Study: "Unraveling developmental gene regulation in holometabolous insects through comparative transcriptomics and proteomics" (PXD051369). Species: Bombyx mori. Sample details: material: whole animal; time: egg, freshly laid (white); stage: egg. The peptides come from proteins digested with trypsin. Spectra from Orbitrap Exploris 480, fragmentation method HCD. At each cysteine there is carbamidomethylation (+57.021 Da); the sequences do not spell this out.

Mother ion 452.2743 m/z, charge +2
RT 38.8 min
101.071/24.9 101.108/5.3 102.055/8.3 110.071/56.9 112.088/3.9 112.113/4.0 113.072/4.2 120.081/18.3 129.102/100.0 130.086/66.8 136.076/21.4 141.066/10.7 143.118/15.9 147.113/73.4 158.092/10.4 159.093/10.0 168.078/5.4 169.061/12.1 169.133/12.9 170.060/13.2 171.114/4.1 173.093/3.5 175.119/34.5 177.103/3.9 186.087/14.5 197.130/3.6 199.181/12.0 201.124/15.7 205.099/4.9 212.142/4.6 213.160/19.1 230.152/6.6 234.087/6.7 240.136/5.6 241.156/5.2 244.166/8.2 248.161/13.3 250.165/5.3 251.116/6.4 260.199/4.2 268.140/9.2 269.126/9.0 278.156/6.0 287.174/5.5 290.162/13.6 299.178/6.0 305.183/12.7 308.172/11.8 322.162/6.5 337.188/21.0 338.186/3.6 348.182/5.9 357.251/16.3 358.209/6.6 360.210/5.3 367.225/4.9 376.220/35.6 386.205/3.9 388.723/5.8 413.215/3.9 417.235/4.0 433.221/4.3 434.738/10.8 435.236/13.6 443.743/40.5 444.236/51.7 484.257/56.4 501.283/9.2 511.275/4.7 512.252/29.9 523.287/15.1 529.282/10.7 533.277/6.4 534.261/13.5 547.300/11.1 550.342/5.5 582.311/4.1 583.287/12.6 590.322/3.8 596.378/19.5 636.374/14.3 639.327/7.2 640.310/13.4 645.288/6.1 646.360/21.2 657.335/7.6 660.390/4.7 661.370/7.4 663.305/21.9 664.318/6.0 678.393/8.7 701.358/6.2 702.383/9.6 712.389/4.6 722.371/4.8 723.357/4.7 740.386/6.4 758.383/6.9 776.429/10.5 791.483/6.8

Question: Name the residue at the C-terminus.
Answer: Lysine, written K.

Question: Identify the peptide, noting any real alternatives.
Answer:
1. GIHPAAPLK | 95%

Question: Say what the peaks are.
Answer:
imm K	101.11
imm H	110.07
y1-H2O	129.10
y1-NH3	130.09
a2	143.12
y1	147.11
b2	171.11
PAA internal	240.14
y5^2	250.17
y2	260.20
b3-H2O	290.16
b3	308.17
PAAP internal	337.19
y3	357.25
y7^2	367.23
b6-H2O	529.28
b6	547.30
y6	596.38

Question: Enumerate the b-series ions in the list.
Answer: b2, b3 and b6.

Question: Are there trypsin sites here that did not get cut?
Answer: No, none.